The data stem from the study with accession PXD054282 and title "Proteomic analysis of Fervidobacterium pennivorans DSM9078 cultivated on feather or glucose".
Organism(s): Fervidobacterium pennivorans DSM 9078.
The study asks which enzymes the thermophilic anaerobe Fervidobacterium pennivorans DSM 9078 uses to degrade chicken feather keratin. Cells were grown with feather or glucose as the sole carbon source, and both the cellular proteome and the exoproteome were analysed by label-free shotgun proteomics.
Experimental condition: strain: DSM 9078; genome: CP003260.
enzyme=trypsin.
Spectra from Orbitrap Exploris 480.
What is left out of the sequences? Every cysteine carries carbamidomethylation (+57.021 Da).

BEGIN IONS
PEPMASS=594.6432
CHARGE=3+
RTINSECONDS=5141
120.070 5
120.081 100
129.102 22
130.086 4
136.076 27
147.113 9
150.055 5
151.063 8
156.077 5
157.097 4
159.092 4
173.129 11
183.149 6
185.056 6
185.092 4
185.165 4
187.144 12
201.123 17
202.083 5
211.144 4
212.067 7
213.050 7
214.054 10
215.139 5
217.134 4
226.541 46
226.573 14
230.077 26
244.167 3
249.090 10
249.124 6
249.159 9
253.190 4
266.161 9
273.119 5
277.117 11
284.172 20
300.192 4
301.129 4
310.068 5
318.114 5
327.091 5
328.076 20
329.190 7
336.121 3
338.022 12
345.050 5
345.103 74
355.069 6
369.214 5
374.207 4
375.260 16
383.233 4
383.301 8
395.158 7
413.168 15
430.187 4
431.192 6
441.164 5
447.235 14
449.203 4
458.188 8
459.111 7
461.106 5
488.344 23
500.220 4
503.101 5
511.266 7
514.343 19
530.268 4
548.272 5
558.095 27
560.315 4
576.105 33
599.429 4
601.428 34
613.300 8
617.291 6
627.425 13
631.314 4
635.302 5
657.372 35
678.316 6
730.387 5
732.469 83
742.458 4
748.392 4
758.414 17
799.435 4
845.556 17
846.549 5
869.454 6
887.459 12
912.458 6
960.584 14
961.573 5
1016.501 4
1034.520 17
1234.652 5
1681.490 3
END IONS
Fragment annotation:
y1 +K: 147.113
y2 +H: 284.172
y3 +Y: 447.235
y4 +L: 560.315
y5 +P: 657.372
y5^2+: 329.190
y6 +T: 758.414
y7 +E: 887.459
y8 +F: 1034.520
y10 +SI: 1234.652
b2 +TM[Oxidation]: 249.090
b3 +S: 336.121
b4 +L: 449.203
b5 +V: 548.272
b6 +S: 635.302
b7 +I: 748.392
y1-H2O: 129.102
y1-NH3: 130.086
y2-H2O: 266.161
y7-H2O: 869.454
y8-H2O: 1016.501
b2-CH4SO: 185.092
b3-H2O: 318.114
b4-H2O: 431.192
b5-H2O: 530.268
b6-H2O: 617.291
b7-H2O: 730.387
internal SLV: 300.192
internal PLY: 374.207
internal PLYH: 511.266
imm. F: 120.081
imm. Y: 136.076
Match: TM[Oxidation]SLVSIFETPLYHK, confident, 99%
Formula: C82H128N18O24S
Calculated mass: 1780.9070 Da
Precursor error: +0.5 ppm
Intensity explained: 33%
Protein match: Phosphotransacetylase (Ferpe_0345, H9UAE3)
Neutral mass: 1780.908 Da